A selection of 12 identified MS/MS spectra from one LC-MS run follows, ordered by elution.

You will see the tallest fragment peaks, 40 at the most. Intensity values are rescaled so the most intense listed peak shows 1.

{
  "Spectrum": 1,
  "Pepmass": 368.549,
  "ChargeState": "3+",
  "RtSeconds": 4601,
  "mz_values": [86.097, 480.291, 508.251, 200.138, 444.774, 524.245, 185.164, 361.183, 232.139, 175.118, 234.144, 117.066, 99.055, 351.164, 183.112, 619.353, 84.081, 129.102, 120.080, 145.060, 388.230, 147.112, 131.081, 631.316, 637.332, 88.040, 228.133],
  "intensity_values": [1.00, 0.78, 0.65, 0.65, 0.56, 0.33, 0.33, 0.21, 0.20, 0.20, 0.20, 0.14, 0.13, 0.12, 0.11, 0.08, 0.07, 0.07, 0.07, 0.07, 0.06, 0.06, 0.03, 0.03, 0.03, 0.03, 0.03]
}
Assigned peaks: 175.118 y1, 619.353 y5, 388.230 y6(2+), 444.774 y7(2+), 480.291 y8(2+), 145.060 b2, 117.066 a2, 86.097 immonium L/I
Candidate: GSALRPYLAR (prob. 99%)
Modifications: none
Monoisotopic mass: 1102.6247 Da
Intensity explained: 46%
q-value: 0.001

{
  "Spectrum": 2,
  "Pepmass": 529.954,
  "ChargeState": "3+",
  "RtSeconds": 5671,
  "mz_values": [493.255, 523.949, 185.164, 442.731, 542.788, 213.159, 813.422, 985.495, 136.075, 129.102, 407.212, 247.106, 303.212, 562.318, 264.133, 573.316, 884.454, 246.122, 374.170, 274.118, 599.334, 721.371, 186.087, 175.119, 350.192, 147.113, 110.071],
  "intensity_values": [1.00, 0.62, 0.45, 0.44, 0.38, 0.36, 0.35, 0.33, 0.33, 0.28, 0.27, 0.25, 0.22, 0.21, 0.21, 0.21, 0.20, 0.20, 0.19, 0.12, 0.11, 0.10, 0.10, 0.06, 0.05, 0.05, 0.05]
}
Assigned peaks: 147.113 y1, 562.318 y6, 350.192 y7(2+), 813.422 y9, 407.212 y9(2+), 884.454 y10, 442.731 y10(2+), 985.495 y11, 493.255 y11(2+), 542.788 y12(2+), 599.334 y13(2+), 721.371 b15(2+), 129.102 y1-H2O, 274.118 b2-H2O, 374.170 b3-NH3, 264.133 a2, 523.949 p-H2O(3+), 185.164 VL-CO internal, 186.087 AGG internal, 213.159 VL internal, 110.071 immonium H, 136.075 immonium Y
Candidate: QYVLVTAGGHGSLGTK (prob. 99%)
Modifications: none
Monoisotopic mass: 1586.8417 Da
Intensity explained: 87%
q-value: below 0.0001

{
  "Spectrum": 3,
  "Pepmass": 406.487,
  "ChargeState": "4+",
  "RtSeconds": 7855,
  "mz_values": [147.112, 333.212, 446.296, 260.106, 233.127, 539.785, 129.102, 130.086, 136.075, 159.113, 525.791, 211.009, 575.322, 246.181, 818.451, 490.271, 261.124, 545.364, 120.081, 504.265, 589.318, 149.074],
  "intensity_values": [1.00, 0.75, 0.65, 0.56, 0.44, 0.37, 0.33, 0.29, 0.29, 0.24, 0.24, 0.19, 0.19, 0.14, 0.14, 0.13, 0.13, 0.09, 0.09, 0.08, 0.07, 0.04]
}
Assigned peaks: 147.112 y1, 246.181 y2, 333.212 y3, 446.296 y4, 545.364 y5, 504.265 b8(2+), 539.785 b9(2+), 589.318 b10(2+), 129.102 y1-H2O, 130.086 y1-NH3, 233.127 PY-CO internal, 261.124 PY internal, 136.075 immonium Y
Candidate: ERYKLPYGAVISVK (prob. 90%)
Modifications: none
Monoisotopic mass: 1621.9192 Da
Intensity explained: 72%
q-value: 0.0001

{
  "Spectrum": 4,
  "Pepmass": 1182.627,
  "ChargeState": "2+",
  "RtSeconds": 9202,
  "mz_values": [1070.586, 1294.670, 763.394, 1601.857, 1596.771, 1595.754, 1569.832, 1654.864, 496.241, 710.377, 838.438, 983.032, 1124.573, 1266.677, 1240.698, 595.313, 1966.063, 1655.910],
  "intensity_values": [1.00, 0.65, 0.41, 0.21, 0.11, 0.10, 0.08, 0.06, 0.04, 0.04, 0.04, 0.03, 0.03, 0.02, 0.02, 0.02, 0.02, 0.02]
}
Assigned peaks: 496.241 y4, 595.313 y5, 763.394 y7, 1070.586 y10, 1240.698 y12, 1654.864 y18, 983.032 y22(2+), 710.377 b8, 838.438 b10, 1124.573 b14, 1294.670 b16, 1601.857 b19, 1966.063 b23-H2O, 1266.677 a16
Candidate: AKEAPAAAGATGGAGIPPIPAVDFSK (prob. 90%)
Modifications: none
Monoisotopic mass: 2363.2485 Da
Intensity explained: 89%
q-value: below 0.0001

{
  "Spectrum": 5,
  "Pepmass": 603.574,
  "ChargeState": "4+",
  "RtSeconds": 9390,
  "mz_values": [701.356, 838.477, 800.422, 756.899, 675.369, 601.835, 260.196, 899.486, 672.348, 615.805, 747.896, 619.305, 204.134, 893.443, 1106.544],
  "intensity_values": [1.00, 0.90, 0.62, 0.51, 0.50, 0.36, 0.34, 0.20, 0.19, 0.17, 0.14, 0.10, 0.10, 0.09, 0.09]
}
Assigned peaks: 838.477 y8, 601.835 y12(2+), 675.369 y13(2+), 756.899 y14(2+), 701.356 b7, 800.422 b8, 899.486 b9, 747.896 y14-H2O(2+)
Candidate: IRSTGADVVYFGGLHPEAGPLVR (prob. 90%)
Modifications: none
Monoisotopic mass: 2410.2757 Da
Intensity explained: 80%
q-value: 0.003

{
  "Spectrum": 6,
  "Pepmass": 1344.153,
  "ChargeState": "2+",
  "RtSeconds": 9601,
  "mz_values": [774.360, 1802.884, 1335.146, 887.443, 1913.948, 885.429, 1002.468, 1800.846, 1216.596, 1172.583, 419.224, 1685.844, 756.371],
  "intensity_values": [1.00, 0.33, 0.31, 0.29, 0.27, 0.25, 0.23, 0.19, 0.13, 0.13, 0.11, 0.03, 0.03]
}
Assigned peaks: 419.224 y4, 774.360 y7, 887.443 y8, 1002.468 y9, 1216.596 y11, 1802.884 y16, 1172.583 y21(2+), 885.429 b8, 1685.844 b15, 1800.846 b16, 1913.948 b17, 1335.146 p-H2O(2+)
Candidate: EVDGVKQEPFENVTIDIPEESQGK (prob. 90%)
Modifications: none
Monoisotopic mass: 2686.2974 Da
Intensity explained: 99%
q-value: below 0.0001

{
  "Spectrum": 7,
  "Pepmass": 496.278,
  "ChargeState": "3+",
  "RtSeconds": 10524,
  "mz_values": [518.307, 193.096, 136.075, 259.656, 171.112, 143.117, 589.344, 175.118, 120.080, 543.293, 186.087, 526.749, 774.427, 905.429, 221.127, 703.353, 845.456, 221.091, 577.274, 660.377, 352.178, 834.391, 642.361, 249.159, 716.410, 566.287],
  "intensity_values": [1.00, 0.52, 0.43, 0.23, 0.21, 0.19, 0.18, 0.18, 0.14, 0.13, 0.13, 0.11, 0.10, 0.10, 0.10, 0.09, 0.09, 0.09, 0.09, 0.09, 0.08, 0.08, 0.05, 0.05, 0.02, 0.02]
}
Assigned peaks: 175.118 y1, 518.307 y4, 259.656 y4(2+), 589.344 y5, 660.377 y6, 774.427 y7, 845.456 y8, 171.112 b2, 543.293 b6, 642.361 b7, 143.117 a2, 186.087 AN internal, 120.080 immonium F
Candidate: VALGMAVANAAPFVR (prob. 99%)
Modifications: none
Monoisotopic mass: 1485.8126 Da
Intensity explained: 60%
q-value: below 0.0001

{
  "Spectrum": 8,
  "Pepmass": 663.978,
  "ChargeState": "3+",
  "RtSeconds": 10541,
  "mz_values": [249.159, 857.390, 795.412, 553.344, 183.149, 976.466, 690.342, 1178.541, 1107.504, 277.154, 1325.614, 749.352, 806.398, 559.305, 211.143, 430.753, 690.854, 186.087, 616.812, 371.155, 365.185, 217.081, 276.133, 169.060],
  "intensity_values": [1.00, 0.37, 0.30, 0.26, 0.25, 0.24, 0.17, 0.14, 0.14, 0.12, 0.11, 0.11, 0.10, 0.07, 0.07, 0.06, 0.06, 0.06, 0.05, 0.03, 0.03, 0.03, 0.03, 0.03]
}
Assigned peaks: 365.185 y3, 976.466 y8, 1107.504 y9, 1178.541 y10, 1325.614 y11, 749.352 y13(2+), 857.390 y15(2+), 277.154 b2, 249.159 a2, 217.081 TD internal
Candidate: YITDTAFAMGWRPDMSK (prob. 90%)
Modifications: none
Monoisotopic mass: 1988.9125 Da
Intensity explained: 60%
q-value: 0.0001

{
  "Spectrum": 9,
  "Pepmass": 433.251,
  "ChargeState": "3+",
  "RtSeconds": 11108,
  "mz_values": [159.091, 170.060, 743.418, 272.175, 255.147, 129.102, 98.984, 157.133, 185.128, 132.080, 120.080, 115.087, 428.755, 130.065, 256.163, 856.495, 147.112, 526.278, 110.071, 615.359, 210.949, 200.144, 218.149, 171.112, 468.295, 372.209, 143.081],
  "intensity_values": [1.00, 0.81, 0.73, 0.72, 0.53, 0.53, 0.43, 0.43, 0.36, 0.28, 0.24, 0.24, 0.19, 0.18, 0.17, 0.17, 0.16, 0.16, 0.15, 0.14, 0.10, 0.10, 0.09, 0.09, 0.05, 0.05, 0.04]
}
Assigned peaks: 147.112 y1, 218.149 y2, 468.295 y4, 615.359 y5, 743.418 y7, 372.209 y7(2+), 856.495 y8, 428.755 y8(2+), 129.102 y1-H2O, 272.175 a2, 115.087 AA-CO internal, 143.081 AA internal, 157.133 LA-CO internal, 171.112 LG internal, 185.128 LA internal, 256.163 LAA internal, 110.071 immonium H, 120.080 immonium F, 159.091 immonium W
Candidate: WLAALGAFHLAK (prob. 99%)
Modifications: none
Monoisotopic mass: 1296.7343 Da
Intensity explained: 68%
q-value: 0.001

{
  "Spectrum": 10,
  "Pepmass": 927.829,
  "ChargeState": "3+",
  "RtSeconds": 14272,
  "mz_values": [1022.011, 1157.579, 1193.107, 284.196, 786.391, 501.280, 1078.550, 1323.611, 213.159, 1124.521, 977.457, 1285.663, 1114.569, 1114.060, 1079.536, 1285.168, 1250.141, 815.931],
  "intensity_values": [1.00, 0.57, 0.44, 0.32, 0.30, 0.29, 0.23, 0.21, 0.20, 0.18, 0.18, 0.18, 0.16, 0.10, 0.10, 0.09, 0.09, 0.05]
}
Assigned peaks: 815.931 y13(2+), 1022.011 y17(2+), 1078.550 y18(2+), 1114.060 y19(2+), 1157.579 y20(2+), 1193.107 y21(2+), 1285.168 y23(2+), 213.159 b2, 284.196 b3, 1114.569 y19(2+)+i, 1285.663 y23(2+)+i
Candidate: VLALASALPAEDVQFYYQMGLIGRR (prob. 90%)
Modifications: none
Monoisotopic mass: 2780.4684 Da
Intensity explained: 71%
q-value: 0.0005

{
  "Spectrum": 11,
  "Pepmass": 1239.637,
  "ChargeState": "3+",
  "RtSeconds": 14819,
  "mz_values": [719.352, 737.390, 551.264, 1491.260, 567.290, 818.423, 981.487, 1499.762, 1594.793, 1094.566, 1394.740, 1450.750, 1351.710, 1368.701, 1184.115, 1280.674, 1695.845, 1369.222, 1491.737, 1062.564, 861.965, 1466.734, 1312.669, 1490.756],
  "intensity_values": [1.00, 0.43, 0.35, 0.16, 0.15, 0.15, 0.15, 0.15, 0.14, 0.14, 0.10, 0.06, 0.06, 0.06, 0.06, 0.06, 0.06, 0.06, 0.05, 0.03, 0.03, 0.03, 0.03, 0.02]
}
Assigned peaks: 551.264 y4, 719.352 y6, 818.423 y7, 981.487 y8, 1094.566 y9, 1280.674 y11, 1351.710 y12, 1466.734 y13, 1594.793 y15, 1695.845 y16, 1490.756 y28(2+), 567.290 b6, 737.390 b8, 1394.740 b14, 861.965 b17(2+), 1368.701 b28(2+), 1499.762 b30(2+), 1062.564 b11-H2O, 1491.260 b30-NH3(2+)
Candidate: GGTTHLGLPVFNTVKEAVEATGADASVIYVPAPFC[+57.0215]K (prob. 90%)
Modifications: carbamidomethylation on C35
Monoisotopic mass: 3715.8920 Da
Intensity explained: 93%
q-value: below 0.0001

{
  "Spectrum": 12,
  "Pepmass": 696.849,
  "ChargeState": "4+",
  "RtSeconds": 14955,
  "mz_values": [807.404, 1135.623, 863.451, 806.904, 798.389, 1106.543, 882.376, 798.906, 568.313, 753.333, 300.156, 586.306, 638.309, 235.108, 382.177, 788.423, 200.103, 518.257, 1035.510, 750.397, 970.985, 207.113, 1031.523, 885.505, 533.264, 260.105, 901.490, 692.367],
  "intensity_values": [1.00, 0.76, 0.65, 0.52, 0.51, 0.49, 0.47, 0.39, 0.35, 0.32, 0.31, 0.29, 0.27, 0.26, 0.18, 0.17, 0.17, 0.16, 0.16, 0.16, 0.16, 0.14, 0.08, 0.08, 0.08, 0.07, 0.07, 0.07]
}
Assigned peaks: 788.423 y6, 1135.623 y9, 568.313 y9(2+), 692.367 y11(2+), 806.904 y13(2+), 863.451 y14(2+), 586.306 b6, 798.389 y13-NH3(2+), 807.404 y13(2+)+i
Candidate: AAAQMIMQDVINDFTPHIENEIKR (prob. 90%)
Modifications: none
Monoisotopic mass: 2783.3735 Da
Intensity explained: 52%
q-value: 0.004

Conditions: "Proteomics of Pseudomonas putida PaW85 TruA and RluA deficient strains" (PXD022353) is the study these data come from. Derived from Pseudomonas putida KT2440. Experimental condition: strain: PaW85 (KT2440 isogenic); material: whole cells; genotype: rluA deletion; medium: M9 glucose + casamino acids; time: mid-log phase. Digestion protease: trypsin. Measurements were performed with LTQ Orbitrap XL as the instrument.